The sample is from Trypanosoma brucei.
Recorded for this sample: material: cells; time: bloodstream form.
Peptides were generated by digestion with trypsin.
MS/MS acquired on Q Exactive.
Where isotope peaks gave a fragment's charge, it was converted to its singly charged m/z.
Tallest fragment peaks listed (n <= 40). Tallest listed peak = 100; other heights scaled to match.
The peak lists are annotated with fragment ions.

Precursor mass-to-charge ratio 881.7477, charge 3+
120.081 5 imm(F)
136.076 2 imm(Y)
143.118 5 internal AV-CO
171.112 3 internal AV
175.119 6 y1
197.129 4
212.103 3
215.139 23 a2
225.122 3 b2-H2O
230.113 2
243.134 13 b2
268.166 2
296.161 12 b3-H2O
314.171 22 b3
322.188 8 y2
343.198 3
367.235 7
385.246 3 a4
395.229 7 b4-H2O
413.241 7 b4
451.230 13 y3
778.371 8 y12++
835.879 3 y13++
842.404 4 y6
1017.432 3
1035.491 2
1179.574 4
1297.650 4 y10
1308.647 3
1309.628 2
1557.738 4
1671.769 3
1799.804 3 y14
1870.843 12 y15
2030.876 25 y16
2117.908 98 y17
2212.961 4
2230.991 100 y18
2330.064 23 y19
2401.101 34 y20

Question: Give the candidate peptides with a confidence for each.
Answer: {"EIAVLSC[Carbamidomethyl]AEDEEALRDIYDEFR": "99%"}

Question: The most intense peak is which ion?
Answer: That's y18 at m/z 2230.991, in other words the last 18 residues (LSCAEDEEALRDIYDEFR), charge 1+.

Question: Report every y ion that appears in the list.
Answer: y1, y2, y3, y6, y10, y12, y13, y14, y15, y16, y17, y18, y19 and y20.